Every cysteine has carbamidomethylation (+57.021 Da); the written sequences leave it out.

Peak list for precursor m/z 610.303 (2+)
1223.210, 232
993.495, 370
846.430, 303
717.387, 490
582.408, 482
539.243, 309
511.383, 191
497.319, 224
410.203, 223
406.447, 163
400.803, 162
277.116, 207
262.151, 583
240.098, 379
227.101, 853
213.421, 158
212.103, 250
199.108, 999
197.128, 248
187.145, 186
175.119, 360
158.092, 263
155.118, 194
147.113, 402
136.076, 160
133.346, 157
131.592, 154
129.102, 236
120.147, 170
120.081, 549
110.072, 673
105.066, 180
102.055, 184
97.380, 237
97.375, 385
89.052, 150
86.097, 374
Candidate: PEFEGVVAESR (confidence 0.99)
PTMs: none; Elemental formula: C53H82N14O19; Backbone bonds with an ion: 5 of 10; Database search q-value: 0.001; Protein match: Dynein axonemal heavy chain 7 (CHLRE_05g244250v5, A0A2K3DSC5); Organism: Chlamydomonas reinhardtii; Measured neutral mass: 1218.591 Da; Specificity: one end was not made by the enzyme; Residues whose order the peaks leave open: P1-E2, G5-E9
Peak annotations: 175.119: y1 | 262.151: y2 | 717.387: y7 | 846.430: y8 | 993.495: y9 | 227.101: b2 | 158.092: y1-NH3 | 199.108: a2 | 277.116: internal-EF | 102.055: imm. E | 120.081: imm. F

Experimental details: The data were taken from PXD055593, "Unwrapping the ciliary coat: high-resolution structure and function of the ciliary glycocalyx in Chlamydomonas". Organism of origin: Chlamydomonas reinhardtii. Sample details: strain: M32; genotype: wild type; material: isolated cilia. Peptides were produced with trypsin as the protease. Fragmentation was carried out by HCD, with Q Exactive HF as the instrument.